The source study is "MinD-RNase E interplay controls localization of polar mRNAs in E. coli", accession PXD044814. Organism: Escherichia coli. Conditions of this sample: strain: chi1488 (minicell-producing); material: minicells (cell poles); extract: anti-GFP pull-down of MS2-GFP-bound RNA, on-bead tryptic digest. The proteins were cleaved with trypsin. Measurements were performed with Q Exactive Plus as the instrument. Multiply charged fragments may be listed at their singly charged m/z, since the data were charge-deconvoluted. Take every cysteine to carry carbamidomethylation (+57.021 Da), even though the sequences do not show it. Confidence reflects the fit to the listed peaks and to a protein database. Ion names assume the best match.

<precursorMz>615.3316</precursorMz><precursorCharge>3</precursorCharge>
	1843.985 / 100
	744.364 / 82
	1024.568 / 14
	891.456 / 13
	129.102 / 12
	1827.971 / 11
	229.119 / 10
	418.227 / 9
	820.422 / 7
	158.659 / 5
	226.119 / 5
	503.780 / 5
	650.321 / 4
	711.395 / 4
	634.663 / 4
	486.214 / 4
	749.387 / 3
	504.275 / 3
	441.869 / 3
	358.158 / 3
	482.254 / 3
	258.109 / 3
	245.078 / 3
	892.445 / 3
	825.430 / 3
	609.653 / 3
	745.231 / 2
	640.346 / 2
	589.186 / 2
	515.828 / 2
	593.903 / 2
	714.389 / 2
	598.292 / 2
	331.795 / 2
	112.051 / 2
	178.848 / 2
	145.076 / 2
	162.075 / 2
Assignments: {"129.102": "y1-H2O", "418.227": "y4", "503.780": "b10-H2O++", "504.275": "b10-NH3++", "609.653": "prec-NH3+++", "640.346": "b6", "650.321": "y6", "711.395": "b7", "749.387": "y7", "820.422": "y8", "825.430": "b8", "891.456": "y9", "1024.568": "b10", "1843.985": "prec"}
Proposed sequence: IRNGQAANKAAVTMPSSK, probability 0.90
Elemental formula: C76H134N26O25S | Monoisotopic mass: 1842.9734 Da | Mass error: -0.2 ppm | Matched intensity: 53% | Protein: Small ribosomal subunit protein uS8 (rpsH, P0A7W9) | Residues: 14-31 | Stretches of unproven order: I1-A6, T13-M14, P15-K18